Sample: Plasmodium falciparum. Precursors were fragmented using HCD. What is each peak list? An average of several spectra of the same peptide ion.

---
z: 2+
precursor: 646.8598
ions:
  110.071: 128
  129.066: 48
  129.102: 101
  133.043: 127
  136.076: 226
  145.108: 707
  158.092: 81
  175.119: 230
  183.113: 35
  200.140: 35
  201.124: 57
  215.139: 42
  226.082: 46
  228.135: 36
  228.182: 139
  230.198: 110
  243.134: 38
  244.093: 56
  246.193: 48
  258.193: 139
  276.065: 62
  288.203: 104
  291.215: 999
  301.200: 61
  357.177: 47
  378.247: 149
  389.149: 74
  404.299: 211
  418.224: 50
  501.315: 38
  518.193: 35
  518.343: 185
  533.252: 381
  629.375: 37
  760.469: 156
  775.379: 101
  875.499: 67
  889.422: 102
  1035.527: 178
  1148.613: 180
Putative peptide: [iTRAQ4plex]-IC[Carbamidomethyl]DLENIK[iTRAQ4plex] (confidence 99%)
Calculated mass: 1291.7050 Da
Bond coverage: 6 of 7
Fragment assignments: 291.215 (y1), 404.299 (y2), 518.343 (y3), 760.469 (y5), 875.499 (y6), 1035.527 (y7), 258.193 (b1), 418.224 (b2), 533.252 (b3), 775.379 (b5), 889.422 (b6), 501.315 (y3-NH3), 629.375 (y4-H2O), 230.198 (a1), 200.140 (NI-CO internal), 215.139 (LE-CO internal), 226.082 (EN-H2O internal), 228.135 (NI internal), 243.134 (LE internal), 244.093 (EN internal), 276.065 (C[Carbamidomethyl]D internal), 357.177 (LEN internal), 389.149 (C[Carbamidomethyl]DL internal), 518.193 (C[Carbamidomethyl]DLE internal), 133.043 (immonium C(cam)), 145.108 (whole tag)